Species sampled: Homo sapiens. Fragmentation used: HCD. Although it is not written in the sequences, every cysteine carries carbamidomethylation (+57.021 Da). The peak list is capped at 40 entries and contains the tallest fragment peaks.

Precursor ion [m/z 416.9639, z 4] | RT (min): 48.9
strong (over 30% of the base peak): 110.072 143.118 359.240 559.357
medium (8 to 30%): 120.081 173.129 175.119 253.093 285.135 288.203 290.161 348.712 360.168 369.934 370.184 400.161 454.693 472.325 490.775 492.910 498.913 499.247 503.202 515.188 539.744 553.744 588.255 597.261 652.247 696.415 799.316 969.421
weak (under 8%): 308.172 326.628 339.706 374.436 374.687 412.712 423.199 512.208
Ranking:
  GLHDFDHFHSLAIR (high)
Mods: none | Formula: C76H109N23O20 | Organism: Homo sapiens | Stretches of unproven order: G1-L2, F5-D6, H7-F8
Fragment matches: 110.072: immonium H | 120.081: immonium F | 143.118: a(2) | 175.119: y(1) | 253.093: internal HD | 285.135: internal HF | 288.203: y(2) | 290.161: b(3)-H2O | 308.172: b(3) | 339.706: y(6)-H2O^2 | 348.712: y(6)^2 | 359.240: y(3) | 374.436: y(12)^4 | 374.687: y(12)^4 isotope | 400.161: internal HDF | 423.199: b(4) | 472.325: y(4) | 490.775: y(8)^2 | 498.913: y(12)^3 | 499.247: y(12)^3 isotope | 515.188: internal HDFD | 553.744: b(9)^2 | 559.357: y(5) | 588.255: b(10)-H2O^2 | 597.261: b(10)^2 | 696.415: y(6) | 969.421: b(8)